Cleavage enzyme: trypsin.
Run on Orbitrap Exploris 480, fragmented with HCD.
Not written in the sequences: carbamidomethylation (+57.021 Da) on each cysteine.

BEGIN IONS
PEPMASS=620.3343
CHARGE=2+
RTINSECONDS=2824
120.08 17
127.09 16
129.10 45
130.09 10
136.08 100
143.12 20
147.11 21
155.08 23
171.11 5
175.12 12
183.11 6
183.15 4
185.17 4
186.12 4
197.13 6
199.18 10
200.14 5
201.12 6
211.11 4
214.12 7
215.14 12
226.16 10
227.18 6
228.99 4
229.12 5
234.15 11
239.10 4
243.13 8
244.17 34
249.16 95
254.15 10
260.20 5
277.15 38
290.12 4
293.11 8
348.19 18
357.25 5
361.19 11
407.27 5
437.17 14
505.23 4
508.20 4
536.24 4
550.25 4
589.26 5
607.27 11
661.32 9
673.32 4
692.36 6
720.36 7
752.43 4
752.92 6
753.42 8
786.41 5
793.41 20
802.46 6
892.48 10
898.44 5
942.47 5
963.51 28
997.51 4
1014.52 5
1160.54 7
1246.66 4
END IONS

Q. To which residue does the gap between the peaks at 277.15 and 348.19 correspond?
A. The gap comes to 71.04. The residue that fits is alanine (A), residue mass 71.04.

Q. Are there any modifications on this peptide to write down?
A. No modifications to list.

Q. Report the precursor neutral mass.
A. 1238.654 Da, obtained as 2 × (m/z − 1.00728).

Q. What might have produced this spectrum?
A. YIAVGSYEIPK (confidence 99%)

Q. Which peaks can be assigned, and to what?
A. 147.11 (y1), 244.17 (y2), 357.25 (y3), 793.41 (y7), 892.48 (y8), 963.51 (y9), 277.15 (b2), 348.19 (b3), 129.10 (y1-18), 130.09 (y1-17), 226.16 (y2-18), 249.16 (a2), 143.12 (int(AV-28)), 171.11 (int(AV)), 215.14 (int(EI-28)), 243.13 (int(EI)), 293.11 (int(YE)), 437.17 (int(GSYE)), 136.08 (imm Y)

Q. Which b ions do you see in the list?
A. b2 and b3.

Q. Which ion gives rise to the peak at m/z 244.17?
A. The peak at m/z 244.17 is y2: the last 2 residues (PK), charge 1+.

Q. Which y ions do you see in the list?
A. y1, y2, y3, y7, y8 and y9.

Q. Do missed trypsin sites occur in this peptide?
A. No site was missed.